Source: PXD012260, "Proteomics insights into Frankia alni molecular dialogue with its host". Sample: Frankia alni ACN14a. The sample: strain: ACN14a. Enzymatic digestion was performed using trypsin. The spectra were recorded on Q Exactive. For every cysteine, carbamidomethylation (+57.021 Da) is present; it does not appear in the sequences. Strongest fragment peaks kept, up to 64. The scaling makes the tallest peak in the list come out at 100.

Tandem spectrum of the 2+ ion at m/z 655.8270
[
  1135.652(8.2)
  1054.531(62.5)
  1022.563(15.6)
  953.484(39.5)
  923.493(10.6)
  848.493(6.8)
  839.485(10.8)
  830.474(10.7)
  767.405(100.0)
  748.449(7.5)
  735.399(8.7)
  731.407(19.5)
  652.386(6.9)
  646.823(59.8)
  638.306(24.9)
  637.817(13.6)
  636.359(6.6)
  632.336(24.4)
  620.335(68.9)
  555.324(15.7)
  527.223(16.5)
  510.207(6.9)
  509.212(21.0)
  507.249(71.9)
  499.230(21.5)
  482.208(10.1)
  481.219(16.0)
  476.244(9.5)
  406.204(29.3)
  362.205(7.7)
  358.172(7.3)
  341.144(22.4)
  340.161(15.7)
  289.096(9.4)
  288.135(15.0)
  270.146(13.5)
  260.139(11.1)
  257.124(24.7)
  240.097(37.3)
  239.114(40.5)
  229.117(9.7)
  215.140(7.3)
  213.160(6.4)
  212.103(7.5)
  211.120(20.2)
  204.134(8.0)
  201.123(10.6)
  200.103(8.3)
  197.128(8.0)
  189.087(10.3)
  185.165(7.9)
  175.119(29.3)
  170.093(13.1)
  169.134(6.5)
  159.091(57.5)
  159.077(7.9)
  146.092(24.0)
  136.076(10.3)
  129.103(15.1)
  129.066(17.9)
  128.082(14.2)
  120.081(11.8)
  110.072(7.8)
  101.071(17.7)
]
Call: QQTWFITGSSR
Est. probability: 0.99
Calculated mass: 1309.6415 Da; Precursor error: -1.6 ppm; Protein: Putatine short chain dehydrogenase/reductase (FRAAL5375, Q0REU7); Taxon: Frankia alni; Neutral mass: 1309.639 Da; Stretches of unproven order: G8-S10
Marked peaks:
  101.071 a1
  120.081 Imm-F
  159.077 internal-TG
  159.091 Imm-W
  175.119 y1
  197.128 internal-IT-H2O
  215.140 internal-IT
  239.114 b2-H2O
  240.097 b2-NH3
  257.124 b2
  260.139 internal-TW-CO
  288.135 internal-TW
  340.161 b3-H2O
  341.144 b3-NH3
  358.172 b3
  406.204 y4
  507.249 y5
  527.223 b4-NH3
  620.335 y6
  646.823 parent-H2O^2+
  767.405 y7
  953.484 y8
  1054.531 y9
Apparently also in the isolation window: TSVPDRPAVVLVVGVNGTGK (3+, m/z 655.71): b2 189.087, y2 204.134, y4 362.205, y5 476.244, y7 632.336, y8 731.407, y9 830.474, b9 923.493, b10 1022.563, b11 1135.652